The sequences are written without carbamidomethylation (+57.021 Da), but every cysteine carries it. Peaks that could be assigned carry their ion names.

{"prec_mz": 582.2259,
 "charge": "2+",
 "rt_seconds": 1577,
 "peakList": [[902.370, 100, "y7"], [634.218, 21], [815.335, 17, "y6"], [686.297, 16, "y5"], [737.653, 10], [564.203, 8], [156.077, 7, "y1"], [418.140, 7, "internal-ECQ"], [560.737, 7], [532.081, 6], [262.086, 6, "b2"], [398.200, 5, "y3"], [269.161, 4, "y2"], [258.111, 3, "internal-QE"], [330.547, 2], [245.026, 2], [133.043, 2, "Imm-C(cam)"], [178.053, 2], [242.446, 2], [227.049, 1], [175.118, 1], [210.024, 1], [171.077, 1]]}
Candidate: TCSECQELH (99%)
Intensity explained: 72%; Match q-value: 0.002; Protein: Laminin subunit beta-2 (LAMB2, P55268); Organism: Homo sapiens; Peptide ends: one end was not made by the enzyme

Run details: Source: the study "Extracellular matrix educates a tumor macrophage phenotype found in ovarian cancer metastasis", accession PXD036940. Organism of origin: Homo sapiens. The sample: clinical group: ovarian cancer metastasis; extract: ECM enrichment, urea solubilization, trypsin digest. enzyme=trypsin. What were the spectra measured on? Q Exactive.